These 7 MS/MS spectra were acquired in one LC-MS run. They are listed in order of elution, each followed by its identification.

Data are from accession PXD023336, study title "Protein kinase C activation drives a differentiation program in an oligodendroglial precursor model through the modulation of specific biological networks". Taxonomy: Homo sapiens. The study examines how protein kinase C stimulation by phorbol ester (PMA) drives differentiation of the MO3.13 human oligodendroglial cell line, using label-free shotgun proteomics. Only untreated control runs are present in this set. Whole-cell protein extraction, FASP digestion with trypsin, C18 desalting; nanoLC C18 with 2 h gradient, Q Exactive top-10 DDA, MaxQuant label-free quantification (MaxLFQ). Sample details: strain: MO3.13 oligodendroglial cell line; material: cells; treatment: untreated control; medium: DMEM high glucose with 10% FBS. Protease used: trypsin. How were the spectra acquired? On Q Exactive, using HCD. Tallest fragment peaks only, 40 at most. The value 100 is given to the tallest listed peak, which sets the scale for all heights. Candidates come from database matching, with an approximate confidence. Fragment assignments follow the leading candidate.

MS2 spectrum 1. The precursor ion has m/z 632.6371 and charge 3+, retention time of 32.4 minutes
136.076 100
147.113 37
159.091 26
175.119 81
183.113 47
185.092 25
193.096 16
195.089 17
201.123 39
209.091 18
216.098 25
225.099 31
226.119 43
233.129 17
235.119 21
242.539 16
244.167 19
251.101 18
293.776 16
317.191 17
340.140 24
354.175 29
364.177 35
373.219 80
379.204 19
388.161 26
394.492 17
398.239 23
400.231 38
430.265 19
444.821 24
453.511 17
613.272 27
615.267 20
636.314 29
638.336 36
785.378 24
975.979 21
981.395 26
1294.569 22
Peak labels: {"175.119": "y1 +R", "400.231": "y3 +PQ", "638.336": "y5 +TH", "225.099": "b2 +HS", "388.161": "b3 +Y", "613.272": "b5 +PQ", "354.175": "int PQQ", "136.076": "imm(Y)", "159.091": "imm(W)"}
Match: HSYPQQAPYWTHPQR (90%)
PTMs: none
Calculated mass: 1894.8863 Da
Neutral mass: 1894.889 Da

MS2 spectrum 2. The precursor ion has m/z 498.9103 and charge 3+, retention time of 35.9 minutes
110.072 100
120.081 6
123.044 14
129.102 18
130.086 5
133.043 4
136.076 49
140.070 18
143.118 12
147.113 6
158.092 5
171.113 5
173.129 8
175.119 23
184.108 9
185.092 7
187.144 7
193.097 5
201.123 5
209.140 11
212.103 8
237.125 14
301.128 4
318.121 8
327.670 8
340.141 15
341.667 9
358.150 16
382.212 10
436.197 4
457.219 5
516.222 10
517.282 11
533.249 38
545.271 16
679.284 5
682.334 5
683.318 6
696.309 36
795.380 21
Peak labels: {"175.119": "y1 +R", "436.197": "y3 +TC[Carbamidomethyl]", "533.249": "y4 +P", "696.309": "y5 +Y", "795.380": "y6 +V", "158.092": "y1-NH3", "318.121": "y2-NH3", "516.222": "y4-NH3", "679.284": "y5-NH3", "212.103": "b2-H2O", "545.271": "b5-H2O", "682.334": "b6-H2O", "683.318": "b6-NH3", "341.667": "b6-H2O^2+", "143.118": "int LG-CO", "171.113": "int LG", "301.128": "int YH", "358.150": "int GYH", "457.219": "int GYHV", "110.072": "imm(H)", "133.043": "imm(C(cam))", "136.076": "imm(Y)"}
Match: QTLGYHVYPTC[Carbamidomethyl]R (90%)
PTMs: carbamidomethylation on C11
Calculated mass: 1493.7085 Da
Neutral mass: 1493.709 Da

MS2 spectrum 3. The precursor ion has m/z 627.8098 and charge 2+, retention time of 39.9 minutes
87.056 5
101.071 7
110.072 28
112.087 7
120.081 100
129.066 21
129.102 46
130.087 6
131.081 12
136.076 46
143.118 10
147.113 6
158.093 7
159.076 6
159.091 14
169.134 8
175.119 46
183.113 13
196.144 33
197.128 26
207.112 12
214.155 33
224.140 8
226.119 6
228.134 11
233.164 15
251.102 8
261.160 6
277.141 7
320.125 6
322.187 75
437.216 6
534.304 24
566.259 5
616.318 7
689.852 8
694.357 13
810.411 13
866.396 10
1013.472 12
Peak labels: {"175.119": "y1 +R", "322.187": "y2 +F", "437.216": "y3 +D", "566.259": "y4 +E", "694.357": "y5 +K", "866.396": "y7 +GD", "1013.472": "y8 +F", "158.093": "y1-NH3", "224.140": "b2-H2O", "101.071": "a1", "214.155": "a2", "233.164": "int IF-CO", "261.160": "int IF", "320.125": "int FGD", "112.087": "imm(R-NH3)", "120.081": "imm(F)"}
Match: QIFGDKEDFR (99%)
PTMs: none
Calculated mass: 1253.6041 Da
Neutral mass: 1253.605 Da

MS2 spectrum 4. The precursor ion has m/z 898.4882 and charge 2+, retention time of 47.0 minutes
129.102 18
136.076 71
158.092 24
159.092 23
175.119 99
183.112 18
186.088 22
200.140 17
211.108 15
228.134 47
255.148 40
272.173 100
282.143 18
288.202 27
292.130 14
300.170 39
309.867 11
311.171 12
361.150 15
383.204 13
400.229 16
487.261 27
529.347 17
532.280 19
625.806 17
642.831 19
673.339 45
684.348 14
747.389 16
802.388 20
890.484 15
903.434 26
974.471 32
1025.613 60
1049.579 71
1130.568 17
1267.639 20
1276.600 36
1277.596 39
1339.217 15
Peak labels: {"175.119": "y1 +R", "288.202": "y2 +L", "529.347": "y4 +QL", "1049.579": "y9", "300.170": "b2 +WL", "747.389": "b5 +YQR", "1130.568": "b9", "1267.639": "b10 +H", "158.092": "y1-NH3", "625.806": "b10-NH3^2+", "272.173": "a2", "292.130": "int YQ", "136.076": "imm(Y)", "159.092": "imm(W)"}
Match: WLYQRPQASHQLLR (90%)
PTMs: none
Calculated mass: 1794.9642 Da
Neutral mass: 1794.962 Da
Likely also present: LNAGYSNTATEWSQPR (2+), giving b2 228.134, y3 400.229, y4 487.261, y5 673.339, y6 802.388, y7 903.434, y8 974.471

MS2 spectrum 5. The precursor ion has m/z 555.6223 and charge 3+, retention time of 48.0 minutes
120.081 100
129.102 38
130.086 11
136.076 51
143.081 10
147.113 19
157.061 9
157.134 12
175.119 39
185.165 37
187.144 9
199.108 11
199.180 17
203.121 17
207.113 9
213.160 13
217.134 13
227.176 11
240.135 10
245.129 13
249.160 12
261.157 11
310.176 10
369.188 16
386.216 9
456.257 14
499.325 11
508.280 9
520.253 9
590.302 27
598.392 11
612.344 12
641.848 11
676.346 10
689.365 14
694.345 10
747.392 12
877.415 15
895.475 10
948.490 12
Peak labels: {"175.119": "y1 +R", "386.216": "y3 +PN", "590.302": "y5 +GF", "689.365": "y6 +V", "245.129": "b5^2+", "877.415": "b8 +PYQ", "369.188": "y3-NH3", "157.061": "b2-H2O", "120.081": "imm(F)", "136.076": "imm(Y)"}
Match: SSASRPYQVVGFPNR (90%)
PTMs: none
Calculated mass: 1663.8431 Da
Neutral mass: 1663.845 Da

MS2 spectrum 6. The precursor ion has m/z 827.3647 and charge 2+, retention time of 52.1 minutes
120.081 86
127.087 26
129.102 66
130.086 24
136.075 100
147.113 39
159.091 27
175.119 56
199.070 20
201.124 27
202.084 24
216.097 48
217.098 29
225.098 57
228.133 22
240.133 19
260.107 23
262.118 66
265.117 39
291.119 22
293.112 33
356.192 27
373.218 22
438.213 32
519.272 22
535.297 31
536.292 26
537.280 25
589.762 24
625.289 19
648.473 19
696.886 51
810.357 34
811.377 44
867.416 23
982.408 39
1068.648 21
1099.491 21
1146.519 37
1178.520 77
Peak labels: {"175.119": "y1 +R", "373.218": "y3 +PT", "811.377": "y7", "1146.519": "y10 +TSF", "293.112": "b2 +YE", "356.192": "y3-NH3", "265.117": "a2", "120.081": "imm(F)", "136.075": "imm(Y)"}
Match: YESQTSFGSMYPTR (90%)
PTMs: none
Calculated mass: 1652.7141 Da
Neutral mass: 1652.715 Da

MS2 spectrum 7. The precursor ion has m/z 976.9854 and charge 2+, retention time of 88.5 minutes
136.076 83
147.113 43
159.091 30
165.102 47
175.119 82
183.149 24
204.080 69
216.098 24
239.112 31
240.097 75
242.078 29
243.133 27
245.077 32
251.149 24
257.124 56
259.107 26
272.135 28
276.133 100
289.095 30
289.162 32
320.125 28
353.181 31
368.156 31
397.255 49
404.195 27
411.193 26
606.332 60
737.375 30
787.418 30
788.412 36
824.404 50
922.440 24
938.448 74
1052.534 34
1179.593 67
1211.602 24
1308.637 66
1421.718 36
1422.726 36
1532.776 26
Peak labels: {"175.119": "y1 +R", "289.162": "y2 +N", "606.332": "y5 +GFI", "737.375": "y6 +M", "824.404": "y7 +S", "938.448": "y8 +N", "1179.593": "y10 +QL", "1308.637": "y11 +E", "1421.718": "y12 +L", "276.133": "b2 +FQ", "404.195": "b3 +Q", "272.135": "y2-NH3", "259.107": "b2-NH3", "243.133": "int LE", "257.124": "int QQ", "1422.726": "y12 13C"}
Match: FQQQLEQLNSMGFINR (98%)
PTMs: none
Calculated mass: 1951.9574 Da
Neutral mass: 1951.956 Da